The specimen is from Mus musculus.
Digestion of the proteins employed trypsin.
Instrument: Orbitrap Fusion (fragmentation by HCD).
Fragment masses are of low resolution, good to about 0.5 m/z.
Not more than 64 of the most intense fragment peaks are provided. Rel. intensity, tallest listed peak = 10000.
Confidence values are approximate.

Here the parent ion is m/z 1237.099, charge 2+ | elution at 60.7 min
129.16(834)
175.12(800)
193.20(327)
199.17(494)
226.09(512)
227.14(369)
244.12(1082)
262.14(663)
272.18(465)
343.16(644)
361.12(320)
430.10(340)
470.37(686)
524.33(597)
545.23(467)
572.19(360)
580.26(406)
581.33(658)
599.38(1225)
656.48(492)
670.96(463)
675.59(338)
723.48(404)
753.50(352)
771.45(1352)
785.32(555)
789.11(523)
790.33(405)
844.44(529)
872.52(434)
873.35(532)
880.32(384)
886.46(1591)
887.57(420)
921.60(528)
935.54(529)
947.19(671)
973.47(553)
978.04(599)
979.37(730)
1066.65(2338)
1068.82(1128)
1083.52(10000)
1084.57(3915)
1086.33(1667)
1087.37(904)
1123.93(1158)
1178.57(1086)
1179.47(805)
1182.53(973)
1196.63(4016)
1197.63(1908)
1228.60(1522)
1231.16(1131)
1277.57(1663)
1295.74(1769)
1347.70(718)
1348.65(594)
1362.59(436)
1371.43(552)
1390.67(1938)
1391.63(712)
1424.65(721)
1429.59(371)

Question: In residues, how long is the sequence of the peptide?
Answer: 21 residues in total.

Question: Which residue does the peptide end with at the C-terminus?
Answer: Arginine, i.e. R.

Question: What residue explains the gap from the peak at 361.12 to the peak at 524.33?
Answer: The gap is 163.21, which matches tyrosine (Y), residue mass 163.06.

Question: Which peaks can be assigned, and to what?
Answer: 1083.52 (y9) | 1196.63 (y10) | 1084.57 (y9 13C) | 1066.65 (y18++) | 1390.67 (b12) | 1197.63 (y10 13C) | 1295.74 (y11) | 1277.57 (b11) | 886.46 (b8) | 771.45 (b7) | 599.38 (b5) | 1123.93 (y19++) | 1178.57 (b10) | 244.12 (y2-H2O) | 1179.47 (b10 13C) | 175.12 (y1) | 1424.65 (y12) | 1391.63 (b12 13C) | 470.37 (b4) | 262.14 (y2) | 581.33 (b5-H2O) | 343.16 (y3-H2O) | 524.33 (y4) | 785.32 (y6) | 199.17 (a2) | 656.48 (b6) | 872.52 (y7) | 887.57 (b8 13C) | 753.50 (b7-H2O) | 361.12 (y3)

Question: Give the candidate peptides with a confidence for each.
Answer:
- IIDKEGDDYEVLPNSNFYVSR [very high]

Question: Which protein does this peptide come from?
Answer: Structural maintenance of chromosomes protein 4 (Smc4, Q8CG47), residues 165 to 185.

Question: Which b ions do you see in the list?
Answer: b4, b5, b6, b7, b8, b10, b11 and b12.